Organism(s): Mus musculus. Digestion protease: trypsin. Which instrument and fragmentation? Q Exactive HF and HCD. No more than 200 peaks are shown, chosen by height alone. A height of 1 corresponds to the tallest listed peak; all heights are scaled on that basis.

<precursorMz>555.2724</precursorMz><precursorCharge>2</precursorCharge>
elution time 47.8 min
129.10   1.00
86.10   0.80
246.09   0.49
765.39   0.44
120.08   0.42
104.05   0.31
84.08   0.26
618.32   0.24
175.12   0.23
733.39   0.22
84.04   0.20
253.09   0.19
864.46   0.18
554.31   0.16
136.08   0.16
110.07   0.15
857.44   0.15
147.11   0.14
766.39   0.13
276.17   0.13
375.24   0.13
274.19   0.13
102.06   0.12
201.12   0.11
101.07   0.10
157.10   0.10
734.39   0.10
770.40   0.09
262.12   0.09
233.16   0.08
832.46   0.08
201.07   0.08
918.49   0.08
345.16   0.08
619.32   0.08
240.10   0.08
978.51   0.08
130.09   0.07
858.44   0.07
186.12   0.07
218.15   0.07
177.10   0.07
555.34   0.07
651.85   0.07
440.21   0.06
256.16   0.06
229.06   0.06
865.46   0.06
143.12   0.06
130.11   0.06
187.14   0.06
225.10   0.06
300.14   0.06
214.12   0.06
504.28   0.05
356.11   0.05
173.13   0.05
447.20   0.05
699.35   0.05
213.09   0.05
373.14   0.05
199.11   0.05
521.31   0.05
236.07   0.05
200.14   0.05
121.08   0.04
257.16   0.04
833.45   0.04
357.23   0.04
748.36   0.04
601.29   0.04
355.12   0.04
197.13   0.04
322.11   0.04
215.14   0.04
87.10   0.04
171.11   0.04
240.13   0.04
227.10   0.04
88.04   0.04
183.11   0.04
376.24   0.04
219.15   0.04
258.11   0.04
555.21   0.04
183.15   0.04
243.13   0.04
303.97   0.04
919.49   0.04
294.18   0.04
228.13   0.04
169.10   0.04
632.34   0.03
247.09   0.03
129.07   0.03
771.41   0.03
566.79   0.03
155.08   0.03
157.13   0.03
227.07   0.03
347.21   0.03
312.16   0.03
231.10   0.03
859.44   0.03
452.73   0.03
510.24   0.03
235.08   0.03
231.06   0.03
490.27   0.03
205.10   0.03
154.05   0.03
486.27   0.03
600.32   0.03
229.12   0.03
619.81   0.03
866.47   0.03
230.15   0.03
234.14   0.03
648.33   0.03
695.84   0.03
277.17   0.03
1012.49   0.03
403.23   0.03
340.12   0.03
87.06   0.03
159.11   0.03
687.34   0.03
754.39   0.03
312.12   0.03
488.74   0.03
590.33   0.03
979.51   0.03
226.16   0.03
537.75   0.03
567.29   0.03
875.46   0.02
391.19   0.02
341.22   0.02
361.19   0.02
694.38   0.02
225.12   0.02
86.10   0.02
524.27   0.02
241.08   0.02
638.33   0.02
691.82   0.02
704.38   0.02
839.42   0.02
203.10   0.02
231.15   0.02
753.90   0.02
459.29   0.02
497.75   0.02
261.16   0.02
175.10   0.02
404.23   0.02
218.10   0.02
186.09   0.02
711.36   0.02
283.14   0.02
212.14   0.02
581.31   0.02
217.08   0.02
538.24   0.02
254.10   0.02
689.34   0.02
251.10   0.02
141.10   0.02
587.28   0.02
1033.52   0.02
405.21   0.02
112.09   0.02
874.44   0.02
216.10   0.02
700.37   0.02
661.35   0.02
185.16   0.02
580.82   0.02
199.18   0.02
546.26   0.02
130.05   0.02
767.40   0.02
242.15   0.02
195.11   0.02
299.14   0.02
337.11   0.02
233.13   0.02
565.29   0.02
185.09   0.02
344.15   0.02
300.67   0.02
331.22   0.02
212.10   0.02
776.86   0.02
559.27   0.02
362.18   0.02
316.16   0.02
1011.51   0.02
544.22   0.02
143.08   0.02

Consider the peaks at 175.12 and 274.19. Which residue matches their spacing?
The gap comes to 99.07. The residue that fits is valine (V), residue mass 99.07.

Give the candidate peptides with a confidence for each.
1. MNVFNTEVR: 99%

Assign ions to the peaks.
mz,ion
175.12,y_1
274.19,y_2
403.23,y_3
504.28,y_4
618.32,y_5
765.39,y_6
864.46,y_7
978.51,y_8
246.09,b_2
345.16,b_3
257.16,y_2-NH3
486.27,y_4-H2O
601.29,y_5-NH3
748.36,y_6-NH3
229.06,b_2-NH3
218.10,a_2
546.26,precursor-H2O++
84.04,imm E-H2O
87.06,imm N
102.06,imm E
104.05,imm M
112.09,imm R-NH3
120.08,imm F
121.08,imm F 13C
247.09,b_2 13C
619.32,y_5 13C
766.39,y_6 13C
767.40,y_6 13C2
865.46,y_7 13C
866.47,y_7 13C2
979.51,y_8 13C
Probable co-eluting peptide: GVGFGLVDSEKDAAVAK, 3+, precursor 554.96. Ions: y_1 147.11, b_2 157.10, b_3 214.12, y_2 218.15, b_4 361.19, y_5 459.29, y_9 918.49, y_10 1033.52